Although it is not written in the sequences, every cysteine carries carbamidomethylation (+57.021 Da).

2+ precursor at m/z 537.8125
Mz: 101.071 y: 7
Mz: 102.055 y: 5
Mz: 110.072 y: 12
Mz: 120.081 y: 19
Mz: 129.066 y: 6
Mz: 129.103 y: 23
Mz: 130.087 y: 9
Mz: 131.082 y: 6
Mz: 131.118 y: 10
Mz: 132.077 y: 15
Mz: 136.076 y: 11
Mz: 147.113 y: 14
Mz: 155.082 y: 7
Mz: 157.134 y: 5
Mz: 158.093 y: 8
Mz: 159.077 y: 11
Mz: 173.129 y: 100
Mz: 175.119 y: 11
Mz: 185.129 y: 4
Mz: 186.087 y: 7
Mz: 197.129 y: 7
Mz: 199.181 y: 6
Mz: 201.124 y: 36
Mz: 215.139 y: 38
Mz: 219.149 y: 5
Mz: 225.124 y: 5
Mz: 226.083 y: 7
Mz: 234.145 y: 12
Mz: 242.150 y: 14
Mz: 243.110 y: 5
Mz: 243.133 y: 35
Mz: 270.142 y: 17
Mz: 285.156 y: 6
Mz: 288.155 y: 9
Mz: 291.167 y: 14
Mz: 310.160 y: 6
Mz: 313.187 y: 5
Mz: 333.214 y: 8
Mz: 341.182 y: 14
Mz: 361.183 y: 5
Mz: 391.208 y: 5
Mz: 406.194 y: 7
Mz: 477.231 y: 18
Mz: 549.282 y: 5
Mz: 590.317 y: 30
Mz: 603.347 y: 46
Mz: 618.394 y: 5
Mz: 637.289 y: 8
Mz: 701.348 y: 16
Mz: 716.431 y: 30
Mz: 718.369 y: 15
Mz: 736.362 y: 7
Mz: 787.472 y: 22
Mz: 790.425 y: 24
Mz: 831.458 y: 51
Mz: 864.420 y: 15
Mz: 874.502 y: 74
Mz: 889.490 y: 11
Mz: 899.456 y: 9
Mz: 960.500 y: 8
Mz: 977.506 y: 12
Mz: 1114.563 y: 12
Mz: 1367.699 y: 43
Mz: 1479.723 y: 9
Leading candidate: SLSALGNVVSK, 0.99
Chemical formula: C46H83N13O16
Explained intensity: 43%
Bonds covered: 7 of 10
Protein match: Kinesin, putative (Tb05.3C6.520, Q582C4)
Protein positions: 264-274
Organism: Trypanosoma brucei
Observed mass: 1073.610 Da
Order not fixed by the main ion series: S1-L2, G6-V8
Marked peaks:
Mz: 101.071 y: 7 ann: none
Mz: 102.055 y: 5 ann: none
Mz: 110.072 y: 12 ann: none
Mz: 120.081 y: 19 ann: none
Mz: 129.066 y: 6 ann: none
Mz: 129.103 y: 23 ann: y1-18
Mz: 130.087 y: 9 ann: y1-17
Mz: 131.082 y: 6 ann: none
Mz: 131.118 y: 10 ann: none
Mz: 132.077 y: 15 ann: none
Mz: 136.076 y: 11 ann: none
Mz: 147.113 y: 14 ann: y1
Mz: 155.082 y: 7 ann: none
Mz: 157.134 y: 5 ann: none
Mz: 158.093 y: 8 ann: none
Mz: 159.077 y: 11 ann: none
Mz: 173.129 y: 100 ann: a2
Mz: 175.119 y: 11 ann: none
Mz: 185.129 y: 4 ann: none
Mz: 186.087 y: 7 ann: none
Mz: 197.129 y: 7 ann: none
Mz: 199.181 y: 6 ann: none
Mz: 201.124 y: 36 ann: b2
Mz: 215.139 y: 38 ann: none
Mz: 219.149 y: 5 ann: none
Mz: 225.124 y: 5 ann: none
Mz: 226.083 y: 7 ann: none
Mz: 234.145 y: 12 ann: y2
Mz: 242.150 y: 14 ann: int ALG
Mz: 243.110 y: 5 ann: none
Mz: 243.133 y: 35 ann: none
Mz: 270.142 y: 17 ann: b3-18
Mz: 285.156 y: 6 ann: int LGN
Mz: 288.155 y: 9 ann: b3
Mz: 291.167 y: 14 ann: none
Mz: 310.160 y: 6 ann: none
Mz: 313.187 y: 5 ann: int NVV
Mz: 333.214 y: 8 ann: y3
Mz: 341.182 y: 14 ann: b4-18
Mz: 361.183 y: 5 ann: none
Mz: 391.208 y: 5 ann: none
Mz: 406.194 y: 7 ann: none
Mz: 477.231 y: 18 ann: none
Mz: 549.282 y: 5 ann: none
Mz: 590.317 y: 30 ann: none
Mz: 603.347 y: 46 ann: y6
Mz: 618.394 y: 5 ann: none
Mz: 637.289 y: 8 ann: none
Mz: 701.348 y: 16 ann: none
Mz: 716.431 y: 30 ann: y7
Mz: 718.369 y: 15 ann: none
Mz: 736.362 y: 7 ann: none
Mz: 787.472 y: 22 ann: y8
Mz: 790.425 y: 24 ann: none
Mz: 831.458 y: 51 ann: none
Mz: 864.420 y: 15 ann: none
Mz: 874.502 y: 74 ann: y9
Mz: 889.490 y: 11 ann: none
Mz: 899.456 y: 9 ann: none
Mz: 960.500 y: 8 ann: none
Mz: 977.506 y: 12 ann: none
Mz: 1114.563 y: 12 ann: none
Mz: 1367.699 y: 43 ann: none
Mz: 1479.723 y: 9 ann: none

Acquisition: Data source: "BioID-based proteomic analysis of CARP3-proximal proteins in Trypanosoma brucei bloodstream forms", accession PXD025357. In terms of species, the sample is from Trypanosoma brucei. Conditions of this sample: material: cells; time: bloodstream form. Proteins were digested with trypsin. Spectrometer: Q Exactive. Fragment peaks have been charge-reduced to 1+ wherever their charge could be determined.